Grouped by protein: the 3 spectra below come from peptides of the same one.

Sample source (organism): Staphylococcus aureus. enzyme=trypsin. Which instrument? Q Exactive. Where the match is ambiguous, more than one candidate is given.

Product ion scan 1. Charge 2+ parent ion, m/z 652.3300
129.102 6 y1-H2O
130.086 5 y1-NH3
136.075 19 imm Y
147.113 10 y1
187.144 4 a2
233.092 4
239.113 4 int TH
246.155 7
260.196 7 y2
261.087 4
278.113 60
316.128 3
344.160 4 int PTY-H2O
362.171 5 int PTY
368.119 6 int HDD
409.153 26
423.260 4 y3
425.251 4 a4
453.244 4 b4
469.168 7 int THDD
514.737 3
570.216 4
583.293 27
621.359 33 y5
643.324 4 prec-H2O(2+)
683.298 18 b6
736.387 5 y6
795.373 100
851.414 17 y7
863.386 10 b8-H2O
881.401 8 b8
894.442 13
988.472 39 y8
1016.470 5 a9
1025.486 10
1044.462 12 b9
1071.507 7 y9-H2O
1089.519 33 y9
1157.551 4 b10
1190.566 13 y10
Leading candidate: ITTHDDPTYIK (secure)
Probable co-eluting peptide: YNMVPDHAEAR, charge 2, m/z 651.80; its peaks: y2 246.155, b2 278.113, b3 409.153, y5 583.293, y7 795.373, y8 894.442, y9 1025.486

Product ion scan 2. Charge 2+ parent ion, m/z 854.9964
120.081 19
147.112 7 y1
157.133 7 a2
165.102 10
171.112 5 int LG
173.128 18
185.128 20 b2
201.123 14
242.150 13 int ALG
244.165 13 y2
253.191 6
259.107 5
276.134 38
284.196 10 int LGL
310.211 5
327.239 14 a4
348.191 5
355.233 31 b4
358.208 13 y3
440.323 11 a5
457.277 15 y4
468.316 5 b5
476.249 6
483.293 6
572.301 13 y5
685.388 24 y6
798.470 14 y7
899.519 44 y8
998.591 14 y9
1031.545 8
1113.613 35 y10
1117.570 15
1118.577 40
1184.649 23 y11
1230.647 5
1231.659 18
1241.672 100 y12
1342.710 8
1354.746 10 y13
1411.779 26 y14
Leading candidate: IALGLGADVTILDVNPK (secure)
Probable co-eluting peptide: SIFQISDEINELAVK, charge 2, m/z 853.45; its peaks: b2 201.123, b3 348.191, b4 476.249, y10 1117.570, y11 1230.647

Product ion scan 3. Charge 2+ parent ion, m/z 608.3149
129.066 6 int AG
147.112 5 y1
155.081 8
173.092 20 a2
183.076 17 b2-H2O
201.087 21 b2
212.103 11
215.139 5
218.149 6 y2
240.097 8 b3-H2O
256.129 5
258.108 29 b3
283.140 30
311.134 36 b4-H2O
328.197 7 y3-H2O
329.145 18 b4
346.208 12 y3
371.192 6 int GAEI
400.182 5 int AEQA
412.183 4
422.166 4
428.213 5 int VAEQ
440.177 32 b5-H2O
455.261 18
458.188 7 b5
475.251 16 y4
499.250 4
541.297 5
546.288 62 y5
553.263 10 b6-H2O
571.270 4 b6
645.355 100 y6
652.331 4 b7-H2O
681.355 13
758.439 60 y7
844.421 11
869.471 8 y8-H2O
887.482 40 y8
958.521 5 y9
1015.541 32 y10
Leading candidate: EAGAEIVAEQAK (secure)

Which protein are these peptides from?
Alanine dehydrogenase 2 (ald2, Q931P7).

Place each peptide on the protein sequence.
EAGAEIVAEQAK (52-63), IALGLGADVTILDVNPK (185-201), ITTHDDPTYIK (280-290).

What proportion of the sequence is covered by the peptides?
Of the 372 residues in the protein, the peptides cover 40, or 11%.